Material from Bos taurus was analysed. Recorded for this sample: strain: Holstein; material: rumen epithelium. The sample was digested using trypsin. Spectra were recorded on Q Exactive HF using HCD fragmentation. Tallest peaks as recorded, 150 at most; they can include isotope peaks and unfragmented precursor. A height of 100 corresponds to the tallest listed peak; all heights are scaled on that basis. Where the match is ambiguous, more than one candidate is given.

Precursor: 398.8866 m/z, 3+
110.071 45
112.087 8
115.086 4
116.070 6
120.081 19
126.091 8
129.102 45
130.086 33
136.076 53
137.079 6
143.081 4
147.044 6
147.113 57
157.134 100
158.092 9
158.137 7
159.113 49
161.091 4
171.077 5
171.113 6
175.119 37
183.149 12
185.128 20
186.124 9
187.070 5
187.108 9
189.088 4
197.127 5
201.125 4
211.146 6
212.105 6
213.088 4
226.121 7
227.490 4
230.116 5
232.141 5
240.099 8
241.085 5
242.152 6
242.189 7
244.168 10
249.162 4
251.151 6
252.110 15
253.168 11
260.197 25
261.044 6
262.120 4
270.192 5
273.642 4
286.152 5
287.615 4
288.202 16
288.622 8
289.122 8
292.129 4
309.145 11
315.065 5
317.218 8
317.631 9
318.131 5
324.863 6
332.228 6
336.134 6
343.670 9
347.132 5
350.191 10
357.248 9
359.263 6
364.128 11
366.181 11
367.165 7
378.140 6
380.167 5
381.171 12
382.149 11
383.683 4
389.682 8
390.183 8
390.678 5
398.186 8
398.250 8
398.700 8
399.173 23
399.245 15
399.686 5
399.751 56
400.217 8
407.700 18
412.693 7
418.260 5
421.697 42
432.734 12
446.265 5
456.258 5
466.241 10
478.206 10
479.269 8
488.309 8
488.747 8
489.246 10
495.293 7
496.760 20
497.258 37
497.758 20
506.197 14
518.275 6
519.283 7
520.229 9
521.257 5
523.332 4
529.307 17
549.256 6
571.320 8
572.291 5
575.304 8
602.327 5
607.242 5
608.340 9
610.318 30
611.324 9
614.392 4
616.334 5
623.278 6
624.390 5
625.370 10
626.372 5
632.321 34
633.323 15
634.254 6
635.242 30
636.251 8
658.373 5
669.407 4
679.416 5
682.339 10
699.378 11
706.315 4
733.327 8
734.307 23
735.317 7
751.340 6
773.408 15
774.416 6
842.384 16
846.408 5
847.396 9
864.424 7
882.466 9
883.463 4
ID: ALQEQHEVLK
Confidence: confident, 99%
PTMs: none; Chemical formula: C52H87N15O17; Calculated monoisotopic mass: 1193.6404 Da; Error: -2.1 ppm; Share of listed intensity explained: 27%; Precursor neutral mass: 1193.638 Da
Peaks accounted for:
  157.134 a2
  147.113 y1
  129.102 y1-H2O
  110.071 imm(H)
  497.258 y8-NH3++
  130.086 y1-NH3
  260.197 y2
  496.760 y8-H2O++
  497.758 y8-NH3++ M+1
  185.128 b2
  432.734 y7-H2O++
  625.370 y5
  882.466 y7
  608.340 y5-NH3
  488.309 y4
  242.189 y2-H2O
  158.137 a2 M+1
  359.263 y3
  626.372 y5 M+1
  883.463 y7 M+1